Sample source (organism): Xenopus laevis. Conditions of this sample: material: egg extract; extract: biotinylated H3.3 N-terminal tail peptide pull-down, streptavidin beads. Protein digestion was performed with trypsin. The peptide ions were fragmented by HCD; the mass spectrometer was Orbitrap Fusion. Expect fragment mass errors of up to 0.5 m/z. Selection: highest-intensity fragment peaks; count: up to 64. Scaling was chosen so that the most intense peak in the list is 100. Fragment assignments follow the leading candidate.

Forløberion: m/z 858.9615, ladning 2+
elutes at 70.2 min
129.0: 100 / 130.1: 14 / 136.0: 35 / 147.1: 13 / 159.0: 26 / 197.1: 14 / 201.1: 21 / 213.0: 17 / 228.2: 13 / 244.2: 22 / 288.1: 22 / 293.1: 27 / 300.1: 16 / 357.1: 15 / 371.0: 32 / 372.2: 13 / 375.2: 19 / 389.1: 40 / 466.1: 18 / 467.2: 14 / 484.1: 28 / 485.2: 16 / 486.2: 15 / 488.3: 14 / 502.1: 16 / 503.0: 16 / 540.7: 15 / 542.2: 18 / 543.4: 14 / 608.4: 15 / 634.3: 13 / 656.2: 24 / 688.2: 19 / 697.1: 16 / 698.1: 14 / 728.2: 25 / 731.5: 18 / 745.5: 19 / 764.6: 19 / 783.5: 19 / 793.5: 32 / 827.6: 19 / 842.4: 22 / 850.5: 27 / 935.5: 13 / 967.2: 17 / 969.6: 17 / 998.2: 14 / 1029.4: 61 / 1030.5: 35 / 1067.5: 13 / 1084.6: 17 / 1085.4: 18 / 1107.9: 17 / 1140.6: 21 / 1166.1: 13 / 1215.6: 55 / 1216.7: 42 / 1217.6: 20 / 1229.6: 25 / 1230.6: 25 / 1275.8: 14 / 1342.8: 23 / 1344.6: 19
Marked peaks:
375.2  y3 +KDL
488.3  y4 +L
731.5  y6 +KD
1029.4  y9 +GIQ
1215.6  y10 +W
608.4  y10²⁺
288.1  b3 +SAE
389.1  b4 +T
502.1  b5 +L
688.2  b6 +W
1229.6  b11
1342.8  b12 +L
793.5  b14²⁺ +KD
357.1  y3-H2O
842.4  y7-NH3
371.0  b4-H2O
484.1  b5-H2O
1030.5  y9+i
1216.7  y10+i
Match: SAETLWGIQKDLKDL (almost certain)
Chemical formula: C77H125N19O25
Precursor error: -0.6 ppm
Bond coverage: 8 of 14
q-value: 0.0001
Neutral mass: 1715.908 Da